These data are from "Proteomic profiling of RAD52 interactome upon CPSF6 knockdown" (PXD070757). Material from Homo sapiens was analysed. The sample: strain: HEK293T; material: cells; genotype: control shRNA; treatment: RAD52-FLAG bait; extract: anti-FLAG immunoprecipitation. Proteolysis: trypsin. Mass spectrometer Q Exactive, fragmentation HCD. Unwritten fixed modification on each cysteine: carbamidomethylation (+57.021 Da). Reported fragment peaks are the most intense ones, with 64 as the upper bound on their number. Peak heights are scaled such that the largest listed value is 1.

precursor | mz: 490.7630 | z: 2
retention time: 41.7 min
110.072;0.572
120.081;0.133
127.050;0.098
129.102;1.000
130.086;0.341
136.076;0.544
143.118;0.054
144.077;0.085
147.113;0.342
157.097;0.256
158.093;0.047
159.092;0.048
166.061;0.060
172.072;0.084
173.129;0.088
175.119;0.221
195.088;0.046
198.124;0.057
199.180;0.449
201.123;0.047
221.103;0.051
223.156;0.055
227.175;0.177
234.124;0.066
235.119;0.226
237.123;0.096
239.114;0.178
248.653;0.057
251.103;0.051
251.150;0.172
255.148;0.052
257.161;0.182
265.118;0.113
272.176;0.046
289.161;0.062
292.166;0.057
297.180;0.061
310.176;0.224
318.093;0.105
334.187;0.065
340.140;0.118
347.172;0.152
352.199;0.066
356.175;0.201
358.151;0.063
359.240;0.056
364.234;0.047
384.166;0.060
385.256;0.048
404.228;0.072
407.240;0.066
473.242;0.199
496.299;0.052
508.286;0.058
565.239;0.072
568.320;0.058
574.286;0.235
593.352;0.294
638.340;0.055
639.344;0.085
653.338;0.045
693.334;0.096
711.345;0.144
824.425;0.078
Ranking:
#1 [+43.0058]-ILHTYYK (confidence 90%)
PTMs: carbamylation on the N-terminus
Elemental formula: C47H69N11O12
Theoretical neutral mass: 979.5127 Da
Matched intensity: 60%
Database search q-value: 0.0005
Order taken from the database: none
Annotation:
110.07 imm H
129.10 a1
130.09 y1-NH3
136.08 imm Y
147.11 y1
157.10 b1
221.10 int. HT-H2O
223.16 int. LH-CO
237.12 int. TY-CO
239.11 int. HT
251.15 int. LH
265.12 int. TY
292.17 y2-H2O
310.18 y2
334.19 int. LHT-H2O
347.17 y5-H2O^2
352.20 int. LHT
356.18 y5^2
407.24 b3
473.24 y3
508.29 b4
565.24 int. HTYY
574.29 y4
653.34 b5-H2O
693.33 y5-H2O
711.35 y5
824.43 y6